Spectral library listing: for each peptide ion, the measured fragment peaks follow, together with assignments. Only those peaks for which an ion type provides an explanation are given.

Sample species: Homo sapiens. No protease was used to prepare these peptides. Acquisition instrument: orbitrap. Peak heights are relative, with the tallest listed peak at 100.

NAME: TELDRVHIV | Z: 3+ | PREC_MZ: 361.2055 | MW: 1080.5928
peak_mz,Abund,annotation
86.097,100,immonium L/I
102.056,6,immonium E
110.072,29,immonium H
118.087,8,y_1
203.103,29,a_2
213.087,1,b_2-18
231.099,9,b_2
231.171,13,y_2
393.237,1,internal RVH
417.219,1,b_7-18^2+
481.777,3,y_8-18^2+
484.288,2,internal LDRV
508.264,4,internal DRVH
514.261,2,internal ELDR
615.311,3,b_5
686.383,2,a_6
714.384,6,b_6
738.431,7,y_6
823.445,10,a_7
851.431,6,b_7
851.521,19,y_7
980.552,19,y_8
Probability: 0.99

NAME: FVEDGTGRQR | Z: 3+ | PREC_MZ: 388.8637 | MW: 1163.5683
peak_mz,Abund,annotation
84.044,6,immonium E-18
88.040,1,immonium D
101.071,1,immonium Q
102.056,4,immonium E
112.088,4,immonium R-17
120.081,86,immonium F
159.076,2,internal GT
175.119,10,y_1
219.149,36,a_2
247.144,4,b_2
303.176,4,y_2
329.174,2,y_6-17^2+
499.271,6,y_4-17
657.339,2,y_6-17
674.369,75,y_6
772.365,2,y_7-17
789.394,21,y_7
900.430,27,y_8-18
918.438,100,y_8
1017.508,58,y_9
Probability: 0.99